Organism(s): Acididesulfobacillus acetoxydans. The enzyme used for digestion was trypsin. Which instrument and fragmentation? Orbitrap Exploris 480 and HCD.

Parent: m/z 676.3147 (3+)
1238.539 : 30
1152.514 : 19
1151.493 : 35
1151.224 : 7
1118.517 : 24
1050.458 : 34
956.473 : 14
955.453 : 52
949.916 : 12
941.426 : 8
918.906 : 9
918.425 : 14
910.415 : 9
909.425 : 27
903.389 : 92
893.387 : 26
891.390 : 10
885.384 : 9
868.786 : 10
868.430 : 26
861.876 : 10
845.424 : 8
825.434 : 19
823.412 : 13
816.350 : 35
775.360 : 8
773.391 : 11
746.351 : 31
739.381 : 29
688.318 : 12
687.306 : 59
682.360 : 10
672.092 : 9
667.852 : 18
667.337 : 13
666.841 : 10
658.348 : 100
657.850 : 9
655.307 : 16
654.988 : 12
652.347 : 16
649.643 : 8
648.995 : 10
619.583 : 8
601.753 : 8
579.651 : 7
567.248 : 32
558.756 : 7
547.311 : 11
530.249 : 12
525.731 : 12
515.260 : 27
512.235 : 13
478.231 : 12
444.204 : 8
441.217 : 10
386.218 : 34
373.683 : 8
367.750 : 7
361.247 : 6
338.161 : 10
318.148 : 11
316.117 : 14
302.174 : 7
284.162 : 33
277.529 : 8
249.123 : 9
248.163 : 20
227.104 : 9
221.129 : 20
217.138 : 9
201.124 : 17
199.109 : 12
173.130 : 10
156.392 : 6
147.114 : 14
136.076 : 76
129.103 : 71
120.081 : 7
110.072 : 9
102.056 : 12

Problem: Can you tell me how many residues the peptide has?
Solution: Number of residues: 18.

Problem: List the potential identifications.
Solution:
#1 KLGDGGM[Oxidation]AYYSESGYREK [99%]

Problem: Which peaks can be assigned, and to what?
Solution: 147.114 -> y1+, 652.347 -> y5+, 739.381 -> y6+, 868.430 -> y7+, 955.453 -> y8+, 478.231 -> y8++, 1118.517 -> y9+, 893.387 -> y16++, 949.916 -> y17++, 338.161 -> b7++, 746.351 -> b8+, 373.683 -> b8++, 909.425 -> b9+, 129.103 -> y1-H2O+, 941.426 -> y17-NH3++, 199.109 -> b4-NH3++, 682.360 -> b8-CH4SO+, 845.424 -> b9-CH4SO+, 891.390 -> b9-H2O+, 102.056 -> imm. E, 136.076 -> imm. Y
Probably co-isolated: ISTFSEGDEPNR, 2+, precursor 676.31. Ions: 201.124 -> b2+, 302.174 -> b3+, 386.218 -> y3+, 515.260 -> y4+, 687.306 -> y6+, 816.350 -> y7+, 903.389 -> y8+, 1050.458 -> y9+, 1238.539 -> y11+